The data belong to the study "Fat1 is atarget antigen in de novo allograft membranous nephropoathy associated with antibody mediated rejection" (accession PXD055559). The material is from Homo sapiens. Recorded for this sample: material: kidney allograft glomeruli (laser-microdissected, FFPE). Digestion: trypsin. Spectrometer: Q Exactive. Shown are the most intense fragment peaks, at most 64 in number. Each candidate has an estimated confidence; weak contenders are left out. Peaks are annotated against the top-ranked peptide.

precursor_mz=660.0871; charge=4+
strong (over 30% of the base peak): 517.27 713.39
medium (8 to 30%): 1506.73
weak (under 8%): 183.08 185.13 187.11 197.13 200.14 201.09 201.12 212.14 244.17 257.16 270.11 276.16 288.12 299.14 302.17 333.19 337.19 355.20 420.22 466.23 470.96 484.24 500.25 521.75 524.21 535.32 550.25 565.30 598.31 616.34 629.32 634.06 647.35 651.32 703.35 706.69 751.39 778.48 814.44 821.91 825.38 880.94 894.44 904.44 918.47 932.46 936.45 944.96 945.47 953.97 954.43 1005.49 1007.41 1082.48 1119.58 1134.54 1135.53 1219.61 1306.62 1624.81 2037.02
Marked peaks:
m/z 183.08: b2-H2O
m/z 187.11: internal VS
m/z 197.13: internal PV
m/z 201.09: b2
m/z 201.12: internal SI
m/z 270.11: b3-H2O
m/z 276.16: y2
m/z 288.12: b3
m/z 302.17: internal SIT
m/z 420.22: y4
m/z 484.24: b5-H2O
m/z 500.25: y5-NH3
m/z 517.27: y5
m/z 598.31: b12²⁺
m/z 616.34: y6
m/z 713.39: y7
m/z 814.44: y8
m/z 821.91: b17-H2O²⁺
m/z 953.97: b19-H2O²⁺
m/z 2037.02: y20
Interpretation: EASITVSVLHGTHSGPSYTPVPGSTR
Posterior probability: 0.90
PTMs: none
Monoisotopic mass: 2636.3194 Da
Precursor error: -0.1 ppm
Intensity explained: 59%
Backbone bonds with an ion: 10 of 25
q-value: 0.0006
From protein: Basement membrane-specific heparan sulfate proteoglycan core protein (HSPG2, P98160)
Organism: Homo sapiens
Precursor neutral mass: 2636.319 Da